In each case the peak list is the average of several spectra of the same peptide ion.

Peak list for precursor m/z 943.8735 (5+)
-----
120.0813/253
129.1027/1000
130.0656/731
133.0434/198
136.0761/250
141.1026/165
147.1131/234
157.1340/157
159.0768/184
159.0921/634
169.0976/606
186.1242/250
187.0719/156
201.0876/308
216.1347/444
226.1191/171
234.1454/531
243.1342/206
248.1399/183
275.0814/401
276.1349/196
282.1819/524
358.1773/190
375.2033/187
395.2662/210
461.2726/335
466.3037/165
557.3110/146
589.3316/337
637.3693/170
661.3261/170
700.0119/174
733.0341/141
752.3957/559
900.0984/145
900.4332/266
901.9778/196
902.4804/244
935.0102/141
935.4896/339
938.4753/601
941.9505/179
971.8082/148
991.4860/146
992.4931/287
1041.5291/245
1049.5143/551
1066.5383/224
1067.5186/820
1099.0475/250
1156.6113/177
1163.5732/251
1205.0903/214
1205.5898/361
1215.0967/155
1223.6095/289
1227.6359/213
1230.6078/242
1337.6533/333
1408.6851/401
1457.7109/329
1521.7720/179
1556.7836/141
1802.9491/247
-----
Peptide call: SKPPFPATSGAWGKPTC[Carbamidomethyl]VNNVETLC[Carbamidomethyl]NVPAILANGVEWYQNISK, probability 99%
Formula: C211H324N56O63S2 | Monoisotopic mass: 4714.3312 Da | Order not shown by the fragments: S1-K2, P3-F5, P6-A11, W12-N19, T23-V27, P28-I30, G34-V35, N40-I41
Annotated peaks: {"147.1131": "y1 +K", "234.1454": "y2 +S", "461.2726": "y4 +NI", "589.3316": "y5 +Q", "752.3957": "y6 +Y", "938.4753": "y7 +W", "1067.5186": "y8 +E", "1223.6095": "y10 +GV", "1337.6533": "y11 +N", "1408.6851": "y12 +A", "1521.7720": "y13 +L", "1802.9491": "y16 +PAI", "901.9778": "y16++", "216.1347": "b2 +SK", "557.3110": "b5 +PPF", "1041.5291": "b11", "992.4931": "b19++", "1049.5143": "b20++ +N", "700.0119": "b20+++", "1099.0475": "b21++ +V", "733.0341": "b21+++", "1163.5732": "b22++ +E", "971.8082": "b27+++", "129.1027": "y1-H2O", "1205.5898": "y10-H2O", "1205.0903": "b23-H2O++", "141.1026": "internal-PA-CO", "169.0976": "internal-PA", "186.1242": "internal-GK", "275.0814": "internal-C[Carbamidomethyl]N", "282.1819": "internal-PAI", "395.2662": "internal-PAIL", "466.3037": "internal-PAILA", "120.0813": "F immonium", "133.0434": "C(cam) immonium", "136.0761": "Y immonium", "159.0921": "W immonium", "902.4804": "y16++ isotope"}

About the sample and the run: Source species: Escherichia coli. Fragmentation type: HCD.